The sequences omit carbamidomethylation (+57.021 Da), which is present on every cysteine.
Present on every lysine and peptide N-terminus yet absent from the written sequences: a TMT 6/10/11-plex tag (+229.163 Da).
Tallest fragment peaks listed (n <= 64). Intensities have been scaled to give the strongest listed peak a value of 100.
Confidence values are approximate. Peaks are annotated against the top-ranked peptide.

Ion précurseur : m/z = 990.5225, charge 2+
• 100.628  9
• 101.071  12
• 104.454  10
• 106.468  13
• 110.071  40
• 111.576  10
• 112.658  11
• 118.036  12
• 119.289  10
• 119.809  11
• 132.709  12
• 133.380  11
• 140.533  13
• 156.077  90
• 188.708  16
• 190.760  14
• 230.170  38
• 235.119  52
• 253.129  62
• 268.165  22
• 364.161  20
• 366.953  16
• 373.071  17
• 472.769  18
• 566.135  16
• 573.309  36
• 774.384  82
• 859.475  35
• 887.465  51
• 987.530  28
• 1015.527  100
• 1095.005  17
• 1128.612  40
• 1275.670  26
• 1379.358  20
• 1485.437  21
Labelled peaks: y1 = 156.077, y2 = 253.129, b3 = 573.309, b5 = 774.384, b6 = 887.465, b7 = 1015.527, b8 = 1128.612, b9 = 1275.670, y2-H2O = 235.119, y3-NH3 = 364.161, a6 = 859.475, a7 = 987.530, PGI internal = 268.165, immonium Q = 101.071, immonium H = 110.071, whole tag = 230.170
Peptide: LDDNSIQLFGPGIQPH [0.99]
Mods: only the fixed ones
Explained intensity: 73%
Backbone bonds with an ion: 8 of 15
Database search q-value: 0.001
Protein match: Afadin (AFDN, P55196)
Taxon: Homo sapiens
Cleavage: one end was not made by the enzyme
Order not fixed by the main ion series: L1-D3, N4-S5, G10-Q14

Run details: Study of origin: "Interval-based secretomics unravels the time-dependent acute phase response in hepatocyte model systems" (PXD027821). Organism(s): Homo sapiens. Protein digestion was performed with trypsin. Which instrument? Q Exactive.